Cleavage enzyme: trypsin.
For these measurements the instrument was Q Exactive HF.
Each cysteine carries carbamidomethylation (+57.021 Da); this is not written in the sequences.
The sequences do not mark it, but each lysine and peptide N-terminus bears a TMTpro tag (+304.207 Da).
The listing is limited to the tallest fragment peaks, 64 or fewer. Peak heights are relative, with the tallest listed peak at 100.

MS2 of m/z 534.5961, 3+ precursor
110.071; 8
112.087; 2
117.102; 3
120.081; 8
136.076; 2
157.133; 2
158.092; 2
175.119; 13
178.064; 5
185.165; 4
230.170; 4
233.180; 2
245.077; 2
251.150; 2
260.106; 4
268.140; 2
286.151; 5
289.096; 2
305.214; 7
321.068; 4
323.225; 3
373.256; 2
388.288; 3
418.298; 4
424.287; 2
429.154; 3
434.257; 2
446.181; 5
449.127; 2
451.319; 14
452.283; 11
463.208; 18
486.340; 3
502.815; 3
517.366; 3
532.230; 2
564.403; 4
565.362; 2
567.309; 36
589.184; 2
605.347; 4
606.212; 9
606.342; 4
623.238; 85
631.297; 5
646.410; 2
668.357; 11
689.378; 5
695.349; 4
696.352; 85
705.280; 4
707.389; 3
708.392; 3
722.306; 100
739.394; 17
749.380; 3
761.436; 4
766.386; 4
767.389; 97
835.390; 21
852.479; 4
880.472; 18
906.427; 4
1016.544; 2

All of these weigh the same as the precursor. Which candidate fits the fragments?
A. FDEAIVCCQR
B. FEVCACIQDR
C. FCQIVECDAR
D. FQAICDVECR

A, FDEAIVCCQR.

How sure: 99%
Ions assigned:
175.119	y1
463.208	y3
623.238	y4
722.306	y5
835.390	y6
906.427	y7
452.283	b1
567.309	b2
696.352	b3
767.389	b4
880.472	b5
158.092	y1-NH3
286.151	y2-NH3
446.181	y3-NH3
606.212	y4-NH3
705.280	y5-NH3
749.380	b4-H2O
424.287	a1
668.357	a3
739.394	a4
852.479	a5
245.077	int(DE)
260.106	int(VC)
289.096	int(CQ)
321.068	int(CC)
449.127	int(CCQ)
112.087	immonium R-NH3
120.081	immonium F
305.214	tag ion